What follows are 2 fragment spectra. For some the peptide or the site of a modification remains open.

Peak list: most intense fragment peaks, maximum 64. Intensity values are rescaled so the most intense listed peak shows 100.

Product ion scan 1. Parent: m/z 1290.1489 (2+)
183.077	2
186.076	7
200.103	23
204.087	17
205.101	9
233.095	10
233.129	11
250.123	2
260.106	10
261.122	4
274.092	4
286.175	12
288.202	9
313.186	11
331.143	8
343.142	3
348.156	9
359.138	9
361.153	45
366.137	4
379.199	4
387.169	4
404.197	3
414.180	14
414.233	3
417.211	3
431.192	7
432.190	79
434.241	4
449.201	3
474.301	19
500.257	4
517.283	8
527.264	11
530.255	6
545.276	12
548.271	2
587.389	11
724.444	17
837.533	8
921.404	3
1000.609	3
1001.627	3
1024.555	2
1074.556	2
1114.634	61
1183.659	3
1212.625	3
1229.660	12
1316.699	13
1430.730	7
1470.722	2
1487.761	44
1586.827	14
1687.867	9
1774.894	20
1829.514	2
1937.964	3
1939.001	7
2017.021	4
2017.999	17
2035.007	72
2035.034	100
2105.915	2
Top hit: TMQALPYSTVGNSN(deam)NYLHLSVLR
Confidence: 0.99
Protein match: Complement C3 (C3, P01024)
Identified fragments:
  200.103 int. QA
  205.101 a2
  233.095 b2
  233.129 int. PY-28
  260.106 int. MQ
  261.122 int. PY
  288.202 y2
  313.186 int. QAL
  331.143 int. MQA
  343.142 b3-18
  348.156 int. PYS
  361.153 b3
  404.197 a4
  414.180 b4-18
  432.190 b4
  449.201 int. PYST
  474.301 y4
  517.283 a5
  527.264 b5-18
  545.276 b5
  548.271 int. PYSTV
  587.389 y5
  724.444 y6
  837.533 y7
  1000.609 y8
  1074.556 y19^2
  1114.634 y9
  1212.625 y10-17
  1229.660 y10
  1316.699 y11
  1430.730 y12
  1470.722 y13-17
  1487.761 y13
  1586.827 y14
  1687.867 y15
  1774.894 y16
  1937.964 y17
  2017.021 y18-18
  2017.999 y18-17
  2035.034 y18

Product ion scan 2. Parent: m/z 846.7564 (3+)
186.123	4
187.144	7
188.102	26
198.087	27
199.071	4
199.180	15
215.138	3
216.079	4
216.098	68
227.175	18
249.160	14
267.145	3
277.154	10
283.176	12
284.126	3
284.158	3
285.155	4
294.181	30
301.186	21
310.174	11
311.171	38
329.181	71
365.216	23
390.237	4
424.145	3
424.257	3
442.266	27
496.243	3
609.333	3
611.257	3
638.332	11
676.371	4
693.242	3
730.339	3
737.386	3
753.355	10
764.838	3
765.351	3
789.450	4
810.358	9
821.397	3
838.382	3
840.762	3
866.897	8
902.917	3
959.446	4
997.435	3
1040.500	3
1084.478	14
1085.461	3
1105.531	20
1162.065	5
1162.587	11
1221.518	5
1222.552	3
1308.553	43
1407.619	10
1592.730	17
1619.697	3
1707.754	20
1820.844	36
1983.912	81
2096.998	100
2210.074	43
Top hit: NTLIIYLDK(cam)VSHSEDDC(cam)LAFK
Confidence: 0.80
Could also be: NTLIIYLD(cam)KVSHSEDDC(cam)LAFK, 0.10
These differ only in where the modification sits.
Protein match: Complement C3 (C3, P01024)
Identified fragments (top candidate):
  187.144 int. TL-28
  188.102 a2
  198.087 b2-18
  199.071 b2-17
  199.180 int. LI-28
  215.138 int. TL
  216.098 b2
  227.175 int. LI
  277.154 y2-17
  294.181 y2
  301.186 a3
  311.171 b3-18
  329.181 b3
  365.216 y3
  390.237 int. IIY
  424.257 b4-18
  442.266 b4
  611.257 y10^2
  638.332 y5
  753.355 y6
  840.762 prec-18^3
  997.435 y8
  1105.531 y18^2
  1221.518 y10
  1308.553 y11
  1407.619 y12
  1592.730 y13
  1707.754 y14
  1820.844 y15
  1983.912 y16
  2096.998 y17
  2210.074 y18

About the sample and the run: Organism of origin: Homo sapiens. Label-free proteomics of cerebrospinal fluid from children with bacterial meningitis, viral meningitis and non-infected hospital controls. The aim is to find proteins that distinguish bacterial meningitis from the other groups as diagnostic biomarkers. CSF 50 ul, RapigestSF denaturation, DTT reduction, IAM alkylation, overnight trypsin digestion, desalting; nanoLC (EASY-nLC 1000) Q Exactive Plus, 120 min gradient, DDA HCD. The sample was digested using trypsin. Processing: isotope clusters collapsed and converted to charge 1; other peaks left as measured.